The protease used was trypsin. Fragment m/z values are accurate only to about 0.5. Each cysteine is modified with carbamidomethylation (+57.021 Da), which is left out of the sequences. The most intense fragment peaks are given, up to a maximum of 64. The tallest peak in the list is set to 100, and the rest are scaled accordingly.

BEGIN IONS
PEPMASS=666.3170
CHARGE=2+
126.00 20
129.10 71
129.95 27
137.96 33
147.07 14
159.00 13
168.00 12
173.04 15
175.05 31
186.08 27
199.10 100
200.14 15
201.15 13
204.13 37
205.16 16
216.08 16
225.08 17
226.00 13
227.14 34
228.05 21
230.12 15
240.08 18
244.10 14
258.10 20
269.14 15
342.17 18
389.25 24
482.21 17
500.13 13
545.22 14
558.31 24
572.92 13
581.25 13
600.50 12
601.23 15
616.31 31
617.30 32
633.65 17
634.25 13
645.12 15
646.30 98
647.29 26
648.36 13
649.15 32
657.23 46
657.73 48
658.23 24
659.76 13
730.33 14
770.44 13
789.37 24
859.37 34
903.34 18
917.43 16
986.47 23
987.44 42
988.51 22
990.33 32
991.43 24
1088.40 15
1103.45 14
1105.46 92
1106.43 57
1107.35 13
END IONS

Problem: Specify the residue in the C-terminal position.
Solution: Lysine [K].

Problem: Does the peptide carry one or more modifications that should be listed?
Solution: Yes, the peptide carries methylation on E6.

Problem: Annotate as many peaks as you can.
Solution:
mz,ion
147.07,y(1) +K
389.25,y(4) +GGQ
646.30,y(6) +PC
789.37,y(7) +E(+14.02)
903.34,y(8) +N
990.33,y(9) +S
1105.46,y(10) +D
227.14,b(2) +IL
342.17,b(3) +D
129.10,y(1)-H2O
258.10,y(2)-NH3
1088.40,y(10)-NH3
199.10,a(2)
657.73,prec-H2O²⁺
647.29,y(6) M+1
991.43,y(9) M+1
1106.43,y(10) M+1

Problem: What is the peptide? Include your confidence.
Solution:
#1 ILDSNE(+14.02)PCGGQK (90%)

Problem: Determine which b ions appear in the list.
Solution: b2 and b3.

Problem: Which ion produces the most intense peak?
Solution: The annotation at m/z 199.10 is a(2), which stands for the first 2 residues (IL), charge 1+, minus CO.